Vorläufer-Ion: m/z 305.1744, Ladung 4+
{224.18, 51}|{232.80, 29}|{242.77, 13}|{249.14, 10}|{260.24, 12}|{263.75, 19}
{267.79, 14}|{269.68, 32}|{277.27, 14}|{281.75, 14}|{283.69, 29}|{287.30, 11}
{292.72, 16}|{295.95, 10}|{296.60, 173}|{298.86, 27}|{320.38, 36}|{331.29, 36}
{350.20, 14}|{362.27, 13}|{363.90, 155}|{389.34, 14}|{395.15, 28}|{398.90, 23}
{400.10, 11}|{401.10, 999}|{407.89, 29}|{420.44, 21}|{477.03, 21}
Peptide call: QHLLSIHGNAK (90%)
Chemical formula: C53H88N18O15
Monoisotopic mass: 1216.6677 Da
Matched intensity: 22%
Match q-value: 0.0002
Taxon: Magallana gigas
Neutral mass: 1216.668 Da
Order taken from the database: Q1-H2, I6-G8, N9-K11
Explained peaks: {"320.38": "y6²⁺", "363.90": "y7²⁺", "420.44": "y8²⁺", "477.03": "y9²⁺", "296.60": "b8³⁺"}

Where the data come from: Sample source (organism): Magallana gigas. Enzymatic digestion was performed using trypsin. MS2 resolution: low (0.5 m/z tolerance).